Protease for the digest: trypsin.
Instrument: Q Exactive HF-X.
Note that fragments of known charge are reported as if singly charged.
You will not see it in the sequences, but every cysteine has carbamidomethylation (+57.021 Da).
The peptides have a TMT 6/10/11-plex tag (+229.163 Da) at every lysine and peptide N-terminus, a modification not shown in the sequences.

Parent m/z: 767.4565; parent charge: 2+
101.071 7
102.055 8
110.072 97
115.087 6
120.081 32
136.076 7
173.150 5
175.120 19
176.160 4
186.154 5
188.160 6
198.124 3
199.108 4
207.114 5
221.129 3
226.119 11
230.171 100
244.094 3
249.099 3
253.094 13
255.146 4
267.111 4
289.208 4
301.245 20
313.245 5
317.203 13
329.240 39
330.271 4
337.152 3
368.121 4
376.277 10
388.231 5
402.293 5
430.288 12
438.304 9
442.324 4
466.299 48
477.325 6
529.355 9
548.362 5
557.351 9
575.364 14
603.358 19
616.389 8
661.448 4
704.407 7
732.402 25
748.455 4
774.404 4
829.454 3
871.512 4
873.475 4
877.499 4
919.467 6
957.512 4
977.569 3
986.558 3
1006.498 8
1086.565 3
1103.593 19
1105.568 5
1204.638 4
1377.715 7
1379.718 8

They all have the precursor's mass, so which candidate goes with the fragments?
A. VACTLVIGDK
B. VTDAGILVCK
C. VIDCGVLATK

C, VIDCGVLATK. Matching b and y ions: 2 for A, 4 for B and 11 for C.

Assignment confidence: 0.99
Annotation:
m/z 376.277: y1
m/z 477.325: y2
m/z 548.362: y3
m/z 661.448: y4
m/z 977.569: y7
m/z 329.240: b1
m/z 442.324: b2
m/z 557.351: b3
m/z 774.404: b5
m/z 873.475: b6
m/z 986.558: b7
m/z 301.245: a1
m/z 529.355: a3
m/z 230.171: intact tag